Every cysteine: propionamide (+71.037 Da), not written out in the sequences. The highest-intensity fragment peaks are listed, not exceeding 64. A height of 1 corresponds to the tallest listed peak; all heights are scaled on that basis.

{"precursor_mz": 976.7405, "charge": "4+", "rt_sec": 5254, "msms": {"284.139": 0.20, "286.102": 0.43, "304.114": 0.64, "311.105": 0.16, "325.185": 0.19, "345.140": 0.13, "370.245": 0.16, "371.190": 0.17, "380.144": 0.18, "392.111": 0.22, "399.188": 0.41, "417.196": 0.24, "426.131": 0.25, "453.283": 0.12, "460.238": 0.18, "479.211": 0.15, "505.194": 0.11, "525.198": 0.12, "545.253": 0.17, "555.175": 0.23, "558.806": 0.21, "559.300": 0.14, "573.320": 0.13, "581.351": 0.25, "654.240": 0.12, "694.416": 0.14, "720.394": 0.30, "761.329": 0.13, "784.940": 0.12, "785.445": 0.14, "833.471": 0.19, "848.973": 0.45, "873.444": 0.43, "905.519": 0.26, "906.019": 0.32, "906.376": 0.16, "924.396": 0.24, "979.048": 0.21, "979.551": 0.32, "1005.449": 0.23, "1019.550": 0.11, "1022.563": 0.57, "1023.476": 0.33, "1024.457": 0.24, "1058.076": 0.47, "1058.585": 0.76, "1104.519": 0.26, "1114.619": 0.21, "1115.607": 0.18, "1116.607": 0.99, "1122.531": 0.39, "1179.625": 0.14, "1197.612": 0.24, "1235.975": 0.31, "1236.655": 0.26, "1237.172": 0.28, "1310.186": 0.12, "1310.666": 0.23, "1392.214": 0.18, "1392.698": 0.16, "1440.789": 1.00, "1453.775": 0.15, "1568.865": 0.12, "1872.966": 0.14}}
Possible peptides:
- SDTIQTDYVVYM[Oxidation]DELASFIGAKPNIPWLFLTDPK | high
PTMs: oxidation on M12; Formula: C181H271N39O55S; Share of listed intensity explained: 79%; Cleavages seen: 23 of 33; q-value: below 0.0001; Organism: Bos taurus; Stretches of unproven order: S1-T3, T6-D7, D13-E14, G20-A21, P23-I25, T31-K34
Annotated peaks: y4 460.238 | y5 573.320 | y6 720.394 | y7 833.471 | y8 1019.550 | y9 1116.607 | y9(2+) 558.806 | y12 1440.789 | y13 1568.865 | y13(2+) 784.940 | y15(2+) 848.973 | y16(2+) 905.519 | y17(2+) 979.048 | y18(2+) 1022.563 | y19(2+) 1058.076 | y20(2+) 1114.619 | y22(2+) 1236.655 | y23(2+) 1310.186 | b3 304.114 | b4 417.196 | b5 545.253 | b7 761.329 | b8 924.396 | b9 1023.476 | b10 1122.531 | b3-18 286.102 | b4-18 399.188 | b8-18 906.376 | b9-18 1005.449 | b10-18 1104.519 | internal-PW 284.139 | internal-YM[Oxidation] 311.105 | internal-PNI 325.185 | internal-QTD 345.140 | internal-IGAK 370.245 | internal-TDY 380.144 | internal-M[Oxidation]DE 392.111 | internal-YM[Oxidation]D 426.131 | internal-KPNI 453.283 | internal-TDYV 479.211 | internal-M[Oxidation]DEL 505.194 | internal-VYM[Oxidation]D 525.198 | internal-YM[Oxidation]DE 555.175 | y13(2+) iso1 785.445 | y16(2+) iso1 906.019 | y17(2+) iso1 979.551 | y19(2+) iso1 1058.585

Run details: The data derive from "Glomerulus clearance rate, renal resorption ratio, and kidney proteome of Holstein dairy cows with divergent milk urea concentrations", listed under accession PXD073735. The material is from Bos taurus. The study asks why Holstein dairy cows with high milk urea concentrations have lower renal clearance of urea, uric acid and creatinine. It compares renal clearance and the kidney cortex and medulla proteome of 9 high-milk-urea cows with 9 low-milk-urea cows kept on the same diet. Conditions of this sample: strain: German Holstein; material: kidney cortex and medulla; medium: total mixed ration, 15% crude protein. The protease here was trypsin. MS/MS acquired on Q Exactive HF.